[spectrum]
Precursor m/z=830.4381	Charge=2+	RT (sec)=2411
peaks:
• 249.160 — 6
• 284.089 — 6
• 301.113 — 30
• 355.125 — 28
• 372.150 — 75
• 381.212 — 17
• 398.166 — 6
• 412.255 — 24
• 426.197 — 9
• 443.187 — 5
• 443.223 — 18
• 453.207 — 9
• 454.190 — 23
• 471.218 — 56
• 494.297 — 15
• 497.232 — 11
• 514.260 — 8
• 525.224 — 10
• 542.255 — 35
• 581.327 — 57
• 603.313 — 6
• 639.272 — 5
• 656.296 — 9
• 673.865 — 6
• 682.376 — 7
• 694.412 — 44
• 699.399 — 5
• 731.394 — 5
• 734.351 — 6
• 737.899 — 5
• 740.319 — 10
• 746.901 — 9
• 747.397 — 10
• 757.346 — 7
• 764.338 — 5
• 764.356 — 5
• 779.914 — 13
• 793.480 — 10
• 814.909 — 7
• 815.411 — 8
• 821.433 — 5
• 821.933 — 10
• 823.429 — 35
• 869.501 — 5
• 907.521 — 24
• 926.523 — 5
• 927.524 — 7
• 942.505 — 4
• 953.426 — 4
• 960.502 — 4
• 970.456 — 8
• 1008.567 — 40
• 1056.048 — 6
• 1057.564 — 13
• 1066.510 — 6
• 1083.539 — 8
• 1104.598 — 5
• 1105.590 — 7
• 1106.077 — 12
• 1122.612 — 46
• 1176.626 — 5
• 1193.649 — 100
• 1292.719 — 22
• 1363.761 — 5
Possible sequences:
1) TPIGSFMGGLSTVPAPK: 90%
Modifications: none
Precursor mass error: -5.1 ppm
Explained intensity: 12%
Bonds covered: 7 of 16
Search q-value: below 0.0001
Order taken from the database: I3-F6, G9-L10, S11-V13, P14-K17
Fragment annotation:
  412.255 y4
  494.297 y5-NH3
  603.313 b6
  682.376 y7-NH3
  699.399 y7
  731.394 y15²⁺
  734.351 b7
  779.914 y16²⁺
  821.433 prec-H2O²⁺
  821.933 prec-NH3²⁺
  869.501 y9
  926.523 y10
  1057.564 y11

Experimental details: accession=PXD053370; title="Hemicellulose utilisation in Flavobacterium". The analysed material came from Flavobacterium sp. F52. Recorded for this sample: material: whole cells; medium: minimal A medium with glucose. The digest was prepared with trypsin. The mass spectrometer was Orbitrap Fusion.